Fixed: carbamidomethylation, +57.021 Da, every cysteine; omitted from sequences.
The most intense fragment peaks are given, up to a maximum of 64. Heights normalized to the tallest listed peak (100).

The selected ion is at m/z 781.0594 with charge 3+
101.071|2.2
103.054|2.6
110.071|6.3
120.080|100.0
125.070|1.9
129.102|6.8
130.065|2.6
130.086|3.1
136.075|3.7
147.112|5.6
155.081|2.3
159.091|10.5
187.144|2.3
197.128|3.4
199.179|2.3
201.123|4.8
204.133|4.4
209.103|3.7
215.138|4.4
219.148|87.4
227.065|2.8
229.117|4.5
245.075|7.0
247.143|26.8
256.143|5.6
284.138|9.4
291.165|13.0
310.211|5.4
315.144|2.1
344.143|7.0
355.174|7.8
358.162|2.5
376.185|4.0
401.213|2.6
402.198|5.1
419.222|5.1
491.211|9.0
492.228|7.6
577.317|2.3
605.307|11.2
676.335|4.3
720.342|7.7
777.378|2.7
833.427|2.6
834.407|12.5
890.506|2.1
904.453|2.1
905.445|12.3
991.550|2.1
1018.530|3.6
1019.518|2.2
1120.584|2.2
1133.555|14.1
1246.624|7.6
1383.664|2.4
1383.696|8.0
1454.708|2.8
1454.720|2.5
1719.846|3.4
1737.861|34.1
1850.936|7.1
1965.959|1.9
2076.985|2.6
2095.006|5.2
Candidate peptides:
#1 FVEDIPWAHLDIAGTAWQSGK | very high
Elemental formula: C109H157N27O31
Explained intensity: 89%
Cleavages seen: 18 of 20
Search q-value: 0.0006
Neutral mass: 2340.156 Da
Stretches of unproven order: F1-V2, P6-W7
Explained peaks:
immonium Q	101.071
immonium H	110.071
immonium F	120.080
y1-H2O	129.102
y1-NH3	130.086
y1	147.112
immonium W	159.091
internal VE-CO	201.123
y2	204.133
internal AH	209.103
a2	219.148
internal ED-H2O	227.065
internal VE	229.117
internal ED	245.075
b2	247.143
internal PW-CO	256.143
internal PW	284.138
y3	291.165
internal WQ	315.144
internal VED	344.143
internal PWA	355.174
internal EDI	358.162
b3	376.185
y4-H2O	401.213
y4-NH3	402.198
y4	419.222
b4	491.211
y5	605.307
y6	676.335
internal PWAHLD	720.342
y7	777.378
y8	834.407
y9	905.445
y10	1018.530
y11	1133.555
y12	1246.624
y13	1383.696
y14	1454.720
y16-H2O	1719.846
y16	1737.861
y17	1850.936
y18	1965.959
y19-H2O	2076.985
y19	2095.006

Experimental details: The enzyme used for digestion was trypsin. The mass spectrometer was Q Exactive. Peaks come from MaxQuant's processed lists, in which most multiply charged fragments are given as 1+.